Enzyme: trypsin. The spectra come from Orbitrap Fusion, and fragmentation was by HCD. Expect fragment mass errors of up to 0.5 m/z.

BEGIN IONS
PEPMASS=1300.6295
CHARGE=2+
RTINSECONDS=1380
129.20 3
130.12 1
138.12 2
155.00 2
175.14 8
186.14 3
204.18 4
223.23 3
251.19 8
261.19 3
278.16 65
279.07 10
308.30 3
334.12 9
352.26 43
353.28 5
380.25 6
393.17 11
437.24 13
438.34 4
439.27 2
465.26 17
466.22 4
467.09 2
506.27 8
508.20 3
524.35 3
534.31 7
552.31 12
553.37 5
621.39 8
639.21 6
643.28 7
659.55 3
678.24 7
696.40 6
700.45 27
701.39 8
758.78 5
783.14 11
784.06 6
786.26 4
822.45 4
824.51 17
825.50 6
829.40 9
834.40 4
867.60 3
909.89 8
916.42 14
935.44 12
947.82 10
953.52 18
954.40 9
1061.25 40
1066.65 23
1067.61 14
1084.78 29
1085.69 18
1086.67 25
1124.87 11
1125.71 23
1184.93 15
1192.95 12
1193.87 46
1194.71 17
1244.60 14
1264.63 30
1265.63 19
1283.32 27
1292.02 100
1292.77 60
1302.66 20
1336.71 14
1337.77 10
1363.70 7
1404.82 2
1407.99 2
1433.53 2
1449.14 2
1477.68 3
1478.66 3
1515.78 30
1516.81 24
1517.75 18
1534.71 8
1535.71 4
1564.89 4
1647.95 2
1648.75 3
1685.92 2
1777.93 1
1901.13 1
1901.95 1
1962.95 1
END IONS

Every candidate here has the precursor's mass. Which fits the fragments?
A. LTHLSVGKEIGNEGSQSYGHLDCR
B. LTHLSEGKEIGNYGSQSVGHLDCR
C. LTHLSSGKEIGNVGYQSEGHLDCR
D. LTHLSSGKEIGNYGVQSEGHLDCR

Answer: C

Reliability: confident
Annotation:
y1 175.14
y2 278.16
y3 393.17
y4 506.27
y5 643.28
y6 700.45
y7 829.40
y8 916.42
y11 1264.63
y12 1363.70
y13 1477.68
y14 1534.71
y22(2+) 1193.87
b3 352.26
b4 465.26
b5 552.31
b7 696.40
b8 824.51
b9 953.52
b10 1066.65
b13 1336.71
b18 1901.13
y2-NH3 261.19
b3-H2O 334.12
b5-H2O 534.31
b6-H2O 621.39
b9-H2O 935.44
a4 437.24
a5 524.35
p-H2O(2+) 1292.02
b3 13C 353.28
b4 13C 466.22
b5 13C 553.37
y6 13C 701.39
b8 13C 825.50
b9 13C 954.40
b10 13C 1067.61
y11 13C 1265.63
b13 13C 1337.77
y13 13C 1478.66
y14 13C 1535.71
b18 13C 1901.95